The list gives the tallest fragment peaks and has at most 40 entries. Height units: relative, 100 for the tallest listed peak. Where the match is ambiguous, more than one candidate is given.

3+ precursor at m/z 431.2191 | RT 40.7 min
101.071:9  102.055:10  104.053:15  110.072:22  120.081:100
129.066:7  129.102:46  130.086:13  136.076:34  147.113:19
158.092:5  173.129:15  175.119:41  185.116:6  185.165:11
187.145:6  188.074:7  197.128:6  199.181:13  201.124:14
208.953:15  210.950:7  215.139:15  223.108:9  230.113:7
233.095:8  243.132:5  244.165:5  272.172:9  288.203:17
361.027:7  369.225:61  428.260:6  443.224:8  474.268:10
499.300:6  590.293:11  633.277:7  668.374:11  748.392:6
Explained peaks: 175.119 is y1+; 272.172 is y2+; 369.225 is y3+; 185.116 is y3++; 443.224 is b4+; 590.293 is b5+; 158.092 is y1-NH3+; 101.071 is imm(Q); 102.055 is imm(E); 120.081 is imm(F)
ID: KGQEFFADPPR [0.99]
Modifications: none
Elemental formula: C59H86N16O17
Monoisotopic mass: 1290.6357 Da
Explained intensity: 41%
Backbone bonds with an ion: 5 of 10
Protein match: GH23780p (ND-15, Q7K1C0)

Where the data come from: The material is from Drosophila melanogaster. Digestion: trypsin. Mass spectrometer Q Exactive, fragmentation HCD.